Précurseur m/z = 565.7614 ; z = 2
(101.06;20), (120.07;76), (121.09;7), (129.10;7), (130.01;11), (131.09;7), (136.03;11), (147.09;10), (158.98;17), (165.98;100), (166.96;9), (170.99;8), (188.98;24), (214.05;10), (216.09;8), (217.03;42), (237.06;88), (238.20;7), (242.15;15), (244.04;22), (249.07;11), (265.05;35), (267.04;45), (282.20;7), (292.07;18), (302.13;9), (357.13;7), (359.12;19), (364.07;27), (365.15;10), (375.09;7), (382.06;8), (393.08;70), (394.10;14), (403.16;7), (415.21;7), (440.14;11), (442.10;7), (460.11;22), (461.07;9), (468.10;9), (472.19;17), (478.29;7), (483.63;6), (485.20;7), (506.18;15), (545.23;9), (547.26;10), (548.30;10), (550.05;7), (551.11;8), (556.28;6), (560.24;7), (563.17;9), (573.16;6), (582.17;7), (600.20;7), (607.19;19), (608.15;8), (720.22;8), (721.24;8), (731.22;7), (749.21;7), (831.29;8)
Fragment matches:
- immonium F, 120.07
- immonium Y, 136.03
- immonium W, 158.98
- y1, 165.98
- a2, 237.06
- y2-H2O, 249.07
- b2, 265.05
- y2, 267.04
- y3-H2O, 364.07
- b3-H2O, 375.09
- y3, 382.06
- b3, 393.08
- b3 13C, 394.10
- b4, 506.18
- b5-H2O, 545.23
- y4-H2O, 550.05
- b5, 563.17
- y5-H2O, 607.19
- y5-H2O 13C, 608.15
- y6-H2O, 720.22
- b6-H2O, 731.22
- b6, 749.21
Candidates, best first:
1. TYQIGWDTF 0.99
Modified residues: none | Precursor error: +0.2 ppm | Explained intensity: 56% | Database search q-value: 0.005 | Order not fixed by the main ion series: T1-Y2

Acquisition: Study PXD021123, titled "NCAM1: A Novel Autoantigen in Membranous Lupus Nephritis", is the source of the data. The sample was prepared from Homo sapiens. Sample conditions: material: frozen kidney biopsy tissue; extract: IgG co-immunoprecipitation (protein G beads). The protease used was trypsin. Setup: Orbitrap Fusion Lumos, HCD. Expect fragment mass errors of up to 0.5 m/z.